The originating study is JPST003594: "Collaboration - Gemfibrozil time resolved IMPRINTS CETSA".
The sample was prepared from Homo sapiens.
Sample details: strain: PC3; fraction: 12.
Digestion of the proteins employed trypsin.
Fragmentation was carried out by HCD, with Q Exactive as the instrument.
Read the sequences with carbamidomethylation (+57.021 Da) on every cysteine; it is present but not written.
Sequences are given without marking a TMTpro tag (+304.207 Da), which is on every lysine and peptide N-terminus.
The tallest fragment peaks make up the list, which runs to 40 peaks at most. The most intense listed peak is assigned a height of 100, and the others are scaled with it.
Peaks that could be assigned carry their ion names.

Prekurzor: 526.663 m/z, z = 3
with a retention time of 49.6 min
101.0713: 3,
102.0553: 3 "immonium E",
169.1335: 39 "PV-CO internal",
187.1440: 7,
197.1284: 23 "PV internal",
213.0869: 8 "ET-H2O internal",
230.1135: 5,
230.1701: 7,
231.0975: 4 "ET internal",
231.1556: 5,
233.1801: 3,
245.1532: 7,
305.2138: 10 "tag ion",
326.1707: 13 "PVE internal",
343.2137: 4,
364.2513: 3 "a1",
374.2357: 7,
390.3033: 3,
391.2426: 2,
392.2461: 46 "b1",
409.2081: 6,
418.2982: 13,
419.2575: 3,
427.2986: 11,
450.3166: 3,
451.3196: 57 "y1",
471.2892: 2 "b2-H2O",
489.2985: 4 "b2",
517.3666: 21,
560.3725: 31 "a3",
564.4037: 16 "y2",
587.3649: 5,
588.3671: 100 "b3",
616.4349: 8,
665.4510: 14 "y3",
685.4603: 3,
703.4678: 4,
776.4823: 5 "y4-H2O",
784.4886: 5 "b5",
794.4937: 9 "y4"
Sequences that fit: {"SPVPVETLK": 0.99}
Mods: only the fixed ones
Elemental formula: C60[13C]14H126N12[15N]4O20
Share of listed intensity explained: 75%
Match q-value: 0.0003